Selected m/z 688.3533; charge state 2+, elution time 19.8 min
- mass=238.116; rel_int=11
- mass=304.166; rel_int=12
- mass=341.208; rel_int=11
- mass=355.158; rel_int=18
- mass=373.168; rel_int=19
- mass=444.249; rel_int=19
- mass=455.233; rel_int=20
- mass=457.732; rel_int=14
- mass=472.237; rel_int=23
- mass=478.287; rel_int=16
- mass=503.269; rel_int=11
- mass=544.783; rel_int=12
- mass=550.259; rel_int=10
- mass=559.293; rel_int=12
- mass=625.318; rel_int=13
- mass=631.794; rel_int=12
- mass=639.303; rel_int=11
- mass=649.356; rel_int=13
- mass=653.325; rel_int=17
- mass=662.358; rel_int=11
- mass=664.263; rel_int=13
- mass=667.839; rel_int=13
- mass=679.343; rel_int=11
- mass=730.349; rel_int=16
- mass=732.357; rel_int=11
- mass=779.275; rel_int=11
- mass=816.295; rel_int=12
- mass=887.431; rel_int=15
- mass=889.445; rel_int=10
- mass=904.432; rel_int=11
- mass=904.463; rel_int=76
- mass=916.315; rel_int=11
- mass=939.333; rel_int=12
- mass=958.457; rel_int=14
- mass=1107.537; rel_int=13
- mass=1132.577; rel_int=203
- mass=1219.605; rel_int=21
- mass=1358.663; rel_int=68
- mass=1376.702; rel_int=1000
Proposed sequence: KDEVPAEEFRR (very likely, 90%)
Theoretical neutral mass: 1374.6892 Da; Error: +2.1 ppm; Intensity explained: 22%; Bonds covered: 4 of 10; Protein match: Isoleucine--tRNA ligase (ileS, Q9AAA5); Precursor neutral mass: 1374.692 Da
Annotation:
- y9, 1132.58
- y7, 904.46
- b4, 472.24
- b3, 373.17
- b3-H2O, 355.16
- y3, 478.29
- internal-PAEEFR, 730.35
- y7-NH3, 887.43
- precursor-H2O^2, 679.34

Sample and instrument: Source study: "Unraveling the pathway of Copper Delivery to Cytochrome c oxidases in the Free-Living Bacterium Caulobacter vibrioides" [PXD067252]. Sample organism: Caulobacter vibrioides NA1000. Sample details: strain: NA1000; material: whole cells. The proteins were cleaved with trypsin. Acquisition instrument: timsTOF Pro.